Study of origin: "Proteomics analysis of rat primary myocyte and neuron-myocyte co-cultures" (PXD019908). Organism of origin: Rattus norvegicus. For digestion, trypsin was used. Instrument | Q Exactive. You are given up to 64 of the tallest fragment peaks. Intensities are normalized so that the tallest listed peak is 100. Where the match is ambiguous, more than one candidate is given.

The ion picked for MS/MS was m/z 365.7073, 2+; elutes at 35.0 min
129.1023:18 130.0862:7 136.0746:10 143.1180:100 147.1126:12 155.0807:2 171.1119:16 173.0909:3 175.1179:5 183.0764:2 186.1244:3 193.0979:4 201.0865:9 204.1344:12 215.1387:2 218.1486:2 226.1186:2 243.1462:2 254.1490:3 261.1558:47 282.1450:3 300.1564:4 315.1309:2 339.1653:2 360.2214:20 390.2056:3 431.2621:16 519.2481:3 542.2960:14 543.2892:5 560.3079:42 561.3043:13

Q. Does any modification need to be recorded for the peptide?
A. Negative.

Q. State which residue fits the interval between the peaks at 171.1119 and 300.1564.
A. Measured gap 129.0445 versus residue mass 129.0426: a match to glutamate (E).

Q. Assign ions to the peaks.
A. 129.1023 [y1-H2O]; 130.0862 [y1-NH3]; 143.1180 [a2]; 147.1126 [y1]; 171.1119 [b2]; 173.0909 [int(EA-CO)]; 183.0764 [int(EA-H2O)]; 186.1244 [y2-H2O]; 201.0865 [int(EA)]; 204.1344 [y2]; 243.1462 [y3-H2O]; 261.1558 [y3]; 282.1450 [b3-H2O]; 300.1564 [b3]; 360.2214 [y4]; 431.2621 [y5]; 542.2960 [y6-H2O]; 560.3079 [y6]

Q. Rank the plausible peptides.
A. GIEAVGGK (very strong)